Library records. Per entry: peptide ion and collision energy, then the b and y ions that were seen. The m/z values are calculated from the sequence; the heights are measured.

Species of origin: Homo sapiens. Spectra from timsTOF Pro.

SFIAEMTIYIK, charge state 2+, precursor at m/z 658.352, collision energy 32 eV
235.1077	100	b2
348.1918	74	b3
419.2289	38	b4
423.2602	40	y3
536.3442	49	y4
637.3920	68	y5
768.4324	78	y6
780.3597	31	b7
897.4750	75	y7
968.5121	72	y8
1081.5962	63	y9

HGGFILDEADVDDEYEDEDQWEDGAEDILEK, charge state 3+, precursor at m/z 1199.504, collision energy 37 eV
389.2395	100	y3
512.2616	58	b5
746.3931	51	y6
774.3466	67	y13++
869.4152	20	b8
874.4517	12	y8
896.3814	44	y15++
989.4786	23	y9
1025.4135	26	b18++
1042.4343	49	y17++
1082.9269	42	b19++
1118.5211	25	y10

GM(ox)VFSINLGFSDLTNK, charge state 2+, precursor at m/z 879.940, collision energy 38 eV
261.1557	31	y2
304.1326	100	b3
362.2034	33	y3
451.2010	31	b4
475.2875	25	y4
538.2330	92	b5
590.3144	31	y5
651.3171	48	b6
677.3464	59	y6
765.3600	32	b7
824.4149	17	y7
878.4440	16	b8
881.4363	56	y8
994.5204	9	y9
1082.5339	30	b10
1108.5634	69	y10
1169.5659	43	b11
1221.6473	12	y11
1308.6794	21	y12
1455.7478	23	y13
1554.8163	17	y14

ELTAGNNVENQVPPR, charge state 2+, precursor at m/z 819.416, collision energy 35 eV
344.1816	51	b3
369.2245	100	y3
710.3944	82	y6
839.4370	43	y7
1042.4800	32	b10

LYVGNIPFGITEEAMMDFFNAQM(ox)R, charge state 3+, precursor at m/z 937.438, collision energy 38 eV
521.2501	49	y4
547.2875	68	b5
635.2930	43	y5
653.7725	71	y10++
660.3715	54	b6
782.3614	100	y6
929.4298	57	y7
961.5142	39	b9
1044.4568	89	y8
1074.5983	8	b10
1175.4972	76	y9
1175.6459	36	b11

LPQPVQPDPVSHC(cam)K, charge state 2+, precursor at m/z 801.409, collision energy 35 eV
211.1441	30	b2
307.1435	100	y2
339.2027	53	b3
444.2024	46	y3
531.2344	75	y4
535.3239	57	b5
663.3824	58	b6
727.3556	60	y6
875.4622	31	b8
939.4353	37	y8
1067.4939	75	y9
1263.6150	62	y11

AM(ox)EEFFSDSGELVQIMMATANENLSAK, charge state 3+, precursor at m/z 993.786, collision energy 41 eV
305.1819	75	y3
477.1650	51	b4
532.3090	83	y5
624.2334	56	b5
697.3444	39	y13++
771.3018	31	b6
846.4316	58	y8
858.3339	33	b7
947.4792	100	y9
1018.5164	33	y10
1149.5569	90	y11
1359.5409	56	b12
1458.6094	7	b13
1521.7400	39	y14

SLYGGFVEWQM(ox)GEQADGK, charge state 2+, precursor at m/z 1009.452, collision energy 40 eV
319.1612	83	y3
390.1983	66	y4
518.2569	51	y5
625.2980	51	b6
647.2995	100	y6
704.3210	42	y7
724.3665	19	b7
851.3564	53	y8
979.4149	77	y9
1165.4943	44	y10
1167.5470	7	b10
1294.5369	19	y11
1314.5824	36	b11
1597.6952	27	y14